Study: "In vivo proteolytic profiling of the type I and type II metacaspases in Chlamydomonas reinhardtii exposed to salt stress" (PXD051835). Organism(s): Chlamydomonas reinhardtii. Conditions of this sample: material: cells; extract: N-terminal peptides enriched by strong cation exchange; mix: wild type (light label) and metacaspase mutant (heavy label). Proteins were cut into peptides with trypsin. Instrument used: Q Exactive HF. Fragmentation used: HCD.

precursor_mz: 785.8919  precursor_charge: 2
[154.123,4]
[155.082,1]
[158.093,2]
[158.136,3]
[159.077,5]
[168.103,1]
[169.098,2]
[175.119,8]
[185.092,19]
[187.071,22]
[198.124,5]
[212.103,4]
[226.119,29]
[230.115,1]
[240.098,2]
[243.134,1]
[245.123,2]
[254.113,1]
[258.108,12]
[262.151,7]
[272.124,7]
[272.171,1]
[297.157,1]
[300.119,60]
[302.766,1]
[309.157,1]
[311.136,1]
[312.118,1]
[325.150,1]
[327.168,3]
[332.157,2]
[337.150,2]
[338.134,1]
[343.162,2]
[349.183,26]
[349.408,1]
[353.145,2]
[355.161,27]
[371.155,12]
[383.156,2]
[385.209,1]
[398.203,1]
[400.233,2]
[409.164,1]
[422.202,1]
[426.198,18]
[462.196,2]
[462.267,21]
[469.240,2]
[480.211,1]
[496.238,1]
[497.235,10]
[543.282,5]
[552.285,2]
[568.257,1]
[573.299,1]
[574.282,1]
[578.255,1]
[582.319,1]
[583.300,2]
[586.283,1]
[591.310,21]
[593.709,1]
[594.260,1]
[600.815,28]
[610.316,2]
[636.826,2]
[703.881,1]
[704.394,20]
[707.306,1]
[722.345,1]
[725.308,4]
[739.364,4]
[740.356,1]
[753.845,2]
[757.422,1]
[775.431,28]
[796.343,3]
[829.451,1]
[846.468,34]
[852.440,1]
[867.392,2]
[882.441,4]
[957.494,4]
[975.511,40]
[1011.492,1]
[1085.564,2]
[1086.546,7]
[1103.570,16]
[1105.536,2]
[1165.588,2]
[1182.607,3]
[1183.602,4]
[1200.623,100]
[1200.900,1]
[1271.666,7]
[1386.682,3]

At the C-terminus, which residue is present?
R, arginine.

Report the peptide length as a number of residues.
A total of 15 residues.

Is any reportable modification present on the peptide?
Yes, it bears acetylation on the N-terminus.

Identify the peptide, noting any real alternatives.
[Acetyl]-AADAPQEAALEISSR - almost certain, 99%

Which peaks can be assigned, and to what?
175.119 -> y1, 262.151 -> y2, 349.183 -> y3, 462.267 -> y4, 591.310 -> y5, 704.394 -> y6, 775.431 -> y7, 846.468 -> y8, 975.511 -> y9, 1103.570 -> y10, 552.285 -> y10 2+, 1200.623 -> y11, 600.815 -> y11 2+, 1271.666 -> y12, 1386.682 -> y13, 185.092 -> b2, 300.119 -> b3, 371.155 -> b4, 725.308 -> b7, 796.343 -> b8, 867.392 -> b9, 158.093 -> y1-NH3, 245.123 -> y2-NH3, 332.157 -> y3-NH3, 573.299 -> y5-H2O, 574.282 -> y5-NH3, 757.422 -> y7-H2O, 957.494 -> y9-H2O, 1085.564 -> y10-H2O, 1086.546 -> y10-NH3, 543.282 -> y10-H2O 2+, 1182.607 -> y11-H2O, 1183.602 -> y11-NH3, 353.145 -> b4-H2O, 578.255 -> b6-H2O, 707.306 -> b7-H2O, 272.124 -> a3, 343.162 -> a4, 159.077 -> internal-AD-CO, 169.098 -> internal-AP, 187.071 -> internal-AD, 198.124 -> internal-PQ-CO, 226.119 -> internal-PQ, 230.115 -> internal-QE-CO, 240.098 -> internal-QE-H2O, 243.134 -> internal-LE, 258.108 -> internal-QE, 297.157 -> internal-APQ, 337.150 -> internal-PQE-H2O, 355.161 -> internal-PQE, 385.209 -> internal-EAAL, 426.198 -> internal-APQE, 497.235 -> internal-PQEAA, 610.316 -> internal-PQEAAL

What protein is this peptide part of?
RRM domain-containing protein (CHLRE_16g685200v5, A0A2K3CUS5), residues 2 to 16.

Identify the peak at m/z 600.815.
m/z 600.815: y11 2+, the last 11 residues (PQEAALEISSR), charge 2+.

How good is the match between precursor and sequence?
Calculation gives m/z 785.8890, hence an error of +3.7 ppm.

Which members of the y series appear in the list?
y1, y2, y3, y4, y5, y6, y7, y8, y9, y10, y11, y12 and y13.